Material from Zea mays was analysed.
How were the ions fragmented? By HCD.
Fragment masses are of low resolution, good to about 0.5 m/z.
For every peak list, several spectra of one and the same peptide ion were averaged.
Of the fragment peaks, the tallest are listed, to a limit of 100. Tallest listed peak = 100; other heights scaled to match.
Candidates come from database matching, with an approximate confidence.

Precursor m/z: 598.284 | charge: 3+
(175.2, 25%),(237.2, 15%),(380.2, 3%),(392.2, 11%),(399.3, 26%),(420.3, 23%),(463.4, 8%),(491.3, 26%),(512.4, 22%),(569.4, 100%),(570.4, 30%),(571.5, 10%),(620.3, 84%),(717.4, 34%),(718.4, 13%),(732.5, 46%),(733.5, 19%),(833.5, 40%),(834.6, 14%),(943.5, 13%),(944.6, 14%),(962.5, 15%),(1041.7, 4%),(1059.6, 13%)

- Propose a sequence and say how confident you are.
  QNGHAEPPETYGLSHR, secure, 99%

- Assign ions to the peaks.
  175.2,y1
380.2,y10-H2O+++
399.3,y3
420.3,b4-NH3
491.3,b5-NH3
512.4,y4
569.4,y5
570.4,y5 iso1
620.3,b6-NH3
717.4,b7-NH3
718.4,b7-NH3 iso1
732.5,y6
733.5,y6 iso1
833.5,y7
834.6,y7 iso1
943.5,b9-NH3
944.6,y8-H2O
962.5,y8
1041.7,y9-H2O
1059.6,y9

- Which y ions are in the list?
  y1, y3, y4, y5, y6, y7, y8 and y9.

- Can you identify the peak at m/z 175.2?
  The ion y1 gives the peak at m/z 175.2; it corresponds to the last residue (R), charge 1+.